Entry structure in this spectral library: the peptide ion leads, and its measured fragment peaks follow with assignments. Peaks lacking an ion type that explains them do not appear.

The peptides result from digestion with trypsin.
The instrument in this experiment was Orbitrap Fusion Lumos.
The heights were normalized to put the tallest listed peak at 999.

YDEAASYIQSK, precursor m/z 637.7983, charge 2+
101.071 23 immonium Q
102.055 39 immonium E
129.102 54 y1-H2O
130.087 20 y1-NH3
136.075 999 immonium Y
147.112 46 y1
173.091 23 int(EA-CO)
183.076 16 int(EA-H2O)
201.086 49 int(EA)
216.097 27 int(QS)
217.081 38 int(DE-CO)
234.145 151 y2
242.149 50 int(IQ)
245.075 143 int(DE)
251.102 462 a2
279.097 652 b2
298.102 22 int(DEA-H2O)
304.128 49 int(ASY-H2O)
316.113 162 int(DEA)
322.137 78 int(ASY)
344.192 126 y3-H2O
345.174 186 y3-NH3
362.203 279 y3
387.150 50 int(DEAA)
390.128 40 b3-H2O
393.175 31 int(AASY)
405.212 27 int(YIQ)
408.139 263 b3
435.221 65 int(ASYI)
461.165 25 b4-H2O
475.287 220 y4
479.175 75 b4
619.232 23 b6-H2O
725.382 420 y6
778.410 28 y7-H2O
796.419 517 y7
867.455 356 y8
978.481 71 y9-H2O
996.498 276 y9
1111.524 241 y10
Confidence: confident